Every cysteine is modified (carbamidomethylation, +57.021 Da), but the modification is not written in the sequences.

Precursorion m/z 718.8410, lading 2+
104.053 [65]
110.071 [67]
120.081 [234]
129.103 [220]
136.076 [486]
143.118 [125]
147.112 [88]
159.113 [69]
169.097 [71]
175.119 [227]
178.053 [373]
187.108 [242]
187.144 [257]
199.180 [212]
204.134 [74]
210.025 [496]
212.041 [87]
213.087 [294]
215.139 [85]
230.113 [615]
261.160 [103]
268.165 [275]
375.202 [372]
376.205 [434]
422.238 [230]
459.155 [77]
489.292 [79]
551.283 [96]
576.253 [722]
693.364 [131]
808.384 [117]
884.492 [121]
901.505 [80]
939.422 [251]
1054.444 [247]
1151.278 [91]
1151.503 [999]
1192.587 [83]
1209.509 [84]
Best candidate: VSVPDMDAAEAFGK, 99%
Mods: none | Calculated monoisotopic mass: 1435.6653 Da | Precursor mass error: +1.5 ppm | Share of listed intensity explained: 50% | Backbone bonds with an ion: 10 of 13 | Protein's organism: Pseudomonas aeruginosa
Fragment ions:
104.053 [65] = M immonium
110.071 [67] = ?
120.081 [234] = F immonium
129.103 [220] = y1-H2O
136.076 [486] = ?
143.118 [125] = ?
147.112 [88] = y1
159.113 [69] = a2
169.097 [71] = b2-H2O
175.119 [227] = ?
178.053 [373] = ?
187.108 [242] = b2
187.144 [257] = ?
199.180 [212] = ?
204.134 [74] = y2
210.025 [496] = ?
212.041 [87] = ?
213.087 [294] = internal-PD
215.139 [85] = ?
230.113 [615] = ?
261.160 [103] = ?
268.165 [275] = b3-H2O
375.202 [372] = ?
376.205 [434] = ?
422.238 [230] = y4
459.155 [77] = internal-PDMD
489.292 [79] = ?
551.283 [96] = y5
576.253 [722] = y11²⁺
693.364 [131] = y7
808.384 [117] = y8
884.492 [121] = ?
901.505 [80] = ?
939.422 [251] = y9
1054.444 [247] = y10
1151.278 [91] = ?
1151.503 [999] = y11
1192.587 [83] = ?
1209.509 [84] = ?

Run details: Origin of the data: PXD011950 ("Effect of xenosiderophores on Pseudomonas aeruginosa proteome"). The sample was obtained from Pseudomonas aeruginosa PAO1. The sample: strain: PAO1; material: cell lysate; medium: iron-starvation medium. Enzymatic digestion was performed using trypsin. Which instrument? Q Exactive.